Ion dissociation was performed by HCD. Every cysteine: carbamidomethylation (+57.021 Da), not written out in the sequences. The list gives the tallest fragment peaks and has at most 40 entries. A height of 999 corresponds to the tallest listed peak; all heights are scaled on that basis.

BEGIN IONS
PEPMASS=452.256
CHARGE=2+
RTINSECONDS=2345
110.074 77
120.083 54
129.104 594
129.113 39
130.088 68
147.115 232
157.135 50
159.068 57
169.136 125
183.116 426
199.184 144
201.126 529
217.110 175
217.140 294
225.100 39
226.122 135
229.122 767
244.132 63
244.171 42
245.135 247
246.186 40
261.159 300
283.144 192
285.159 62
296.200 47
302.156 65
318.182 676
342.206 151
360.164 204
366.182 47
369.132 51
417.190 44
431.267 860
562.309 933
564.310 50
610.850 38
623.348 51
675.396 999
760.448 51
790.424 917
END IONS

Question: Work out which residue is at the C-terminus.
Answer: Lysine [K].

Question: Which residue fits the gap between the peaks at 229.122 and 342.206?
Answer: gap=113.084; residue=leucine or isoleucine (L/I); residue mass=113.084

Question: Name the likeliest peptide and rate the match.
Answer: LDIMLGNK
Posterior probability: 99%

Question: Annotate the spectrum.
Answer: y6 675.396, y5 562.309, y7 790.424, y4 431.267, b2 229.122, y3 318.182, y1-H2O 129.104, a2 201.126, y2 261.159, int. IM-CO 217.140, int. IM 245.135, y1 147.115, int. DIM 360.164, b3 342.206, y1-NH3 130.088, int. MLG 302.156, y2-NH3 244.132, int. LGN 285.159

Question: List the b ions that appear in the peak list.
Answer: b2 and b3.

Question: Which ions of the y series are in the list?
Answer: y1, y2, y3, y4, y5, y6 and y7.